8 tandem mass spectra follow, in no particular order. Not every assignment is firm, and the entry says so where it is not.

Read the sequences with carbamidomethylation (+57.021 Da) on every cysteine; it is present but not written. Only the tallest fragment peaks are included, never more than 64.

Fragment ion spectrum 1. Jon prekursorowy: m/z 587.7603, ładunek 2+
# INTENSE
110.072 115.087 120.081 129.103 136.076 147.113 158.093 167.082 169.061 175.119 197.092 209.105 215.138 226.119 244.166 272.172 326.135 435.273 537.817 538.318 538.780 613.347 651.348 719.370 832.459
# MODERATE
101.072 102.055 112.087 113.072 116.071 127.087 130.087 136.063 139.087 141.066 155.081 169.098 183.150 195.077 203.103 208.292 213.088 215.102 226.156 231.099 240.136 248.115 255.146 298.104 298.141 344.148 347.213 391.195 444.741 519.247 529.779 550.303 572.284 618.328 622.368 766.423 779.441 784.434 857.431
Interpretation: (ac)-S(ph)GEKTDFIR [99%]
Peak annotations:
ion	m/z
y1+	175.12
y3+	435.27
y4+	550.30
y5+	651.35
y6+	779.44
y1-NH3+	158.09
b2-H3PO4+	169.06
b3-H3PO4+	298.10
precursor-H3PO4++	538.78
E immonium	102.06
R-NH3 immonium	112.09
F immonium	120.08

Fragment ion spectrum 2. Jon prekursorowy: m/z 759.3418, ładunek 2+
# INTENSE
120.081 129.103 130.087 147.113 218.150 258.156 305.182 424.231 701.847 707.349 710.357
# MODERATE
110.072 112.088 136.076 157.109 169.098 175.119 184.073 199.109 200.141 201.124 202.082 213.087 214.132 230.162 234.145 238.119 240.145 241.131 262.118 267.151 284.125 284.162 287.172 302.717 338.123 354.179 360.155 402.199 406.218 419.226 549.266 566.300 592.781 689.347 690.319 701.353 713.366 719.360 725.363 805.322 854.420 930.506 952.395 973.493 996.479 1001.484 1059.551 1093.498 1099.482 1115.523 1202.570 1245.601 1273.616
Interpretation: RTPS(ph)PADFFNSAK [80%]; or RT(ph)PSPADFFNSAK [20%]
Peak annotations (top candidate):
ion	m/z
y1+	147.11
y2+	218.15
y3+	305.18
y4+	419.23
y5+	566.30
y6+	713.37
y9+	996.48
b2+	258.16
b7+	805.32
b8+	952.40
y1-H2O+	129.10
y1-NH3+	130.09
y2-H2O+	200.14
y2-NH3+	201.12
y3-H2O+	287.17
y4-NH3+	402.20
y5-NH3+	549.27
b2-H2O+	240.15
b2-NH3+	241.13
b4-H3PO4+	424.23
b7-H3PO4+	707.35
b7-H3PO4++	354.18
b8-H3PO4+	854.42
b9-H3PO4+	1001.48
b10-H3PO4+	1115.52
b11-H3PO4+	1202.57
a2+	230.16
precursor-H3PO4++	710.36
int(PA)	169.10
int(NS-H2O)	184.07
int(TP)	199.11
int(NS)	202.08
int(FN)	262.12
int(PAD)	284.13
R-NH3 immonium	112.09
F immonium	120.08

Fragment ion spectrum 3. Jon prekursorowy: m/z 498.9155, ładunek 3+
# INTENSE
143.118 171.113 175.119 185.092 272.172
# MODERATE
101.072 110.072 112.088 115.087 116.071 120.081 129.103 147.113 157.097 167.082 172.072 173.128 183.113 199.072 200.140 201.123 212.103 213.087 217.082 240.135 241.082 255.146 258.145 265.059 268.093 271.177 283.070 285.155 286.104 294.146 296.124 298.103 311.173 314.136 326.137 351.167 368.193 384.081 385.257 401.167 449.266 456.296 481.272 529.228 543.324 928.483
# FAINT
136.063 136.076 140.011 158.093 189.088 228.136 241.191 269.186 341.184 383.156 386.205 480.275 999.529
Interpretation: LGNIASQS(ph)TSAIPR [45%]; or LGNIASQST(ph)SAIPR [25%]; or LGNIAS(ph)QSTSAIPR [25%]
Peak annotations (top candidate):
ion	m/z
y1+	175.12
y2+	272.17
y3+	385.26
y4+	456.30
y5+	543.32
b2+	171.11
b3+	285.16
y1-NH3+	158.09
y2-NH3+	255.15
y9-H3PO4+	928.48
y10-H3PO4+	999.53
a2+	143.12
int(NIAS)	386.21
Q immonium	101.07
R-NH3 immonium	112.09

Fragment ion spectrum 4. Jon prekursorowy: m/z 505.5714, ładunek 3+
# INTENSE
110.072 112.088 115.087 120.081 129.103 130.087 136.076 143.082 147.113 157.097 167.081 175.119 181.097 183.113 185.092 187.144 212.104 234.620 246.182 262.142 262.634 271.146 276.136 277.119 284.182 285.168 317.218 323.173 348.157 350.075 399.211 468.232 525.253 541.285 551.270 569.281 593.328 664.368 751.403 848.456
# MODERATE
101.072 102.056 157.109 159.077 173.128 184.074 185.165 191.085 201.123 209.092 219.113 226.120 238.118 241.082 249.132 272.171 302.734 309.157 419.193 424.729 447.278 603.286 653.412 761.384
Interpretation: RQNS(ph)TPSAFEAVK [90%]; or RQNST(ph)PSAFEAVK [5%]
Peak annotations (top candidate):
ion	m/z
y1+	147.11
y2+	246.18
y3+	317.22
y5+	593.33
y6+	664.37
y7+	751.40
y8+	848.46
y8++	424.73
b2+	285.17
b3+	399.21
y1-H2O+	129.10
y1-NH3+	130.09
b4-H3PO4+	468.23
b4-H3PO4++	234.62
b5-H3PO4+	569.28
int(AFE)	348.16
int(AFEA)	419.19
Q immonium	101.07
E immonium	102.06
R-NH3 immonium	112.09
F immonium	120.08

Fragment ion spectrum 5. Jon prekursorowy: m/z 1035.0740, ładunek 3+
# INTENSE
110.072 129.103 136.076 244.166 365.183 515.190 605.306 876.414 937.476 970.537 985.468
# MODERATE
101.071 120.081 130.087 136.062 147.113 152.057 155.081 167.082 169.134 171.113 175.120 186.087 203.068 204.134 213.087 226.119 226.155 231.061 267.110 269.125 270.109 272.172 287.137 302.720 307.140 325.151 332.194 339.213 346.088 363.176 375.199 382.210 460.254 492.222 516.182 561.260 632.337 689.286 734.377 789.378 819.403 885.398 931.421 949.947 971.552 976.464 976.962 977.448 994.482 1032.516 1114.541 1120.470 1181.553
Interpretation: S(ph)INDNYSYNSSSAYDYM(ox)GVGGGSGTGAGAGK [30%]; or SINDNYSY(ph)NSSSAYDYM(ox)GVGGGSGTGAGAGK [10%]; or SINDNYSYNSSSAYDY(ph)M(ox)GVGGGSGTGAGAGK [10%]; or SINDNYS(ph)YNSSSAYDYM(ox)GVGGGSGTGAGAGK [10%]; or another sequence or form [40%]
Peak annotations (top candidate):
ion	m/z
y1+	147.11
y2+	204.13
y4+	332.19
y6+	460.25
y11+	819.40
y12+	876.41
y14+	1032.52
y1-H2O+	129.10
y1-NH3+	130.09
b6-H3PO4+	689.29
Y immonium	136.08

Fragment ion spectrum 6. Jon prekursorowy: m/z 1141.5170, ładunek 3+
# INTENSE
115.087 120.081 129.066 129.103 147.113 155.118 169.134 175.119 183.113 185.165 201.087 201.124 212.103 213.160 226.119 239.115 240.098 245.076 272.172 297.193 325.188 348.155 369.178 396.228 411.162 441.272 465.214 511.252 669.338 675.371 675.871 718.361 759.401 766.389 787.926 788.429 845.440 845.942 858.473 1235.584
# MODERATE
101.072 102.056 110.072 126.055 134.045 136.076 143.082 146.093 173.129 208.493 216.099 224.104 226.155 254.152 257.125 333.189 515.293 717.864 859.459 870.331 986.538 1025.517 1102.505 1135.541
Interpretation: AAS(ph)IADSSAVAETSYEDDETTSLLRPQQSTAK [70%]; or AASIADSS(ph)AVAETSYEDDETTSLLRPQQSTAK [10%]; or AASIADS(ph)SAVAETSYEDDETTSLLRPQQSTAK [5%]
Peak annotations (top candidate):
ion	m/z
y1+	147.11
y7+	759.40
y20++	1135.54
y22++	1235.58
b2+	143.08
y1-H2O+	129.10
y2-NH3+	201.12
b3-H3PO4+	212.10
b4-H3PO4+	325.19
b5-H3PO4+	396.23
b6-H3PO4+	511.25
a2+	115.09
Q immonium	101.07
E immonium	102.06
Y immonium	136.08

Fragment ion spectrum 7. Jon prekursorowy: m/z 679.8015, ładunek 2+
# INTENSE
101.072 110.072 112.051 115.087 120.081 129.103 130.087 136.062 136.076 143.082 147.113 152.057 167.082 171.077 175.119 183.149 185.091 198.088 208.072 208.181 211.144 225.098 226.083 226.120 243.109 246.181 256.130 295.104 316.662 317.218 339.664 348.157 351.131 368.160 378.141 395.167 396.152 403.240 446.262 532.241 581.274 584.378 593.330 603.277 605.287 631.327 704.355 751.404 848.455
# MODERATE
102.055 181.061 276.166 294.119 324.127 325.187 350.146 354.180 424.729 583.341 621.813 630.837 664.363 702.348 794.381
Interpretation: QNST(ph)PSAFEAVK [60%]; or QNS(ph)TPSAFEAVK [35%]
Peak annotations (top candidate):
ion	m/z
y1+	147.11
y2+	246.18
y3+	317.22
y4+	446.26
y5+	593.33
y6+	664.36
y7+	751.40
y8+	848.46
y8++	424.73
b2+	243.11
y1-H2O+	129.10
y1-NH3+	130.09
b2-H2O+	225.10
b2-NH3+	226.08
a1+	101.07
int(PSA)	256.13
int(AFE)	348.16
int(PSAFE)	532.24
int(PSAFEA)	603.28
E immonium	102.06
F immonium	120.08

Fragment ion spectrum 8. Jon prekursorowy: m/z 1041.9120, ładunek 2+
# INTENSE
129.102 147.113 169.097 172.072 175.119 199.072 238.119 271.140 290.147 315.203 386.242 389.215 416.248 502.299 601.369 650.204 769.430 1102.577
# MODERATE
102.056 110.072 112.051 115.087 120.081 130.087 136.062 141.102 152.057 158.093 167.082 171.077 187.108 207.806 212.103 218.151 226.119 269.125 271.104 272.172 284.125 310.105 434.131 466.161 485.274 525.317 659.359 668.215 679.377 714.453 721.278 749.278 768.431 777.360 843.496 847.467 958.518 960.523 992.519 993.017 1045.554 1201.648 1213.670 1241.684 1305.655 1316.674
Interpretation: ES(ph)ESS(ph)SDVGSDEIVIVDR [25%]; or ESES(ph)S(ph)SDVGSDEIVIVDR [25%]; or ES(ph)ESSS(ph)DVGSDEIVIVDR [20%]; or ES(ph)ES(ph)SSDVGSDEIVIVDR [15%]; or another sequence or form [15%]
Peak annotations (top candidate):
ion	m/z
y1+	175.12
y2+	290.15
y3+	389.22
y4+	502.30
y5+	601.37
y6+	714.45
y7+	843.50
y8+	958.52
y9+	1045.55
y10+	1102.58
y11+	1201.65
y12+	1316.67
y1-NH3+	158.09
y4-NH3+	485.27
b2-H3PO4+	199.07
a1+	102.06

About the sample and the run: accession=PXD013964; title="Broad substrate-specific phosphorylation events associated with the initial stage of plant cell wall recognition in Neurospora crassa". Species of origin: Neurospora crassa. The proteins had been digested by trypsin. The measurements were made on Q Exactive.